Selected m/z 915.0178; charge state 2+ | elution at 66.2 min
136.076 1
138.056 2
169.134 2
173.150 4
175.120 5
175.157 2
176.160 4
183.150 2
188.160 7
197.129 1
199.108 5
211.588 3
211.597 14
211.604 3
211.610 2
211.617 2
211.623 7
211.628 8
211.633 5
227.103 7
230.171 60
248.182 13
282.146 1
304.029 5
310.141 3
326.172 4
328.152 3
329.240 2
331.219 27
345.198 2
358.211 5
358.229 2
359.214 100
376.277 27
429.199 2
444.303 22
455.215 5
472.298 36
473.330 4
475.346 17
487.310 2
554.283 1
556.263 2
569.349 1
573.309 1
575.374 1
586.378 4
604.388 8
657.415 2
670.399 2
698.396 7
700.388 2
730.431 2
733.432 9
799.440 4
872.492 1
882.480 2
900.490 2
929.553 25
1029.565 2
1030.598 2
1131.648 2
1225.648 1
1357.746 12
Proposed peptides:
1. (tmt)-EIPETTPVEEVK(tmt) [very strong]
Modified residues: a TMT 6/10/11-plex tag on the N-terminus and a TMT 6/10/11-plex tag on K12
Backbone bonds with an ion: 10 of 11
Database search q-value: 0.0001
Source protein: La-related protein 4 (Larp4, Q8BWW4)
Position in protein: 201-212
Species: Mus musculus
Residues the ladder does not order: P7-V8
Matched peaks: int PV-28 (169.134), int PV (197.129), int TP (199.108), int PE (227.103), whole tag (230.171), int PET-18 (310.141), int PVE (326.172), int PET (328.152), a1 (331.219), b1 (359.214), y1 (376.277), int PETT (429.199), a2 (444.303), int PVEE (455.215), b2 (472.298), y2 (475.346), int PVEEV (554.283), b3 (569.349), y3-18 (586.378), y3 (604.388), a4 (670.399), b4 (698.396), y4 (733.432), b5 (799.440), a6 (872.492), b6-18 (882.480), b6 (900.490), y6 (929.553), y7 (1030.598), y8 (1131.648), b9 (1225.648), y10 (1357.746)

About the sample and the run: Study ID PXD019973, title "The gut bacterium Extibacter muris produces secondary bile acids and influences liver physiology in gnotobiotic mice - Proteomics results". Taxonomy: Mus musculus. Experimental condition: material: liver. Enzyme used for proteolysis: trypsin. MS instrument: Q Exactive HF.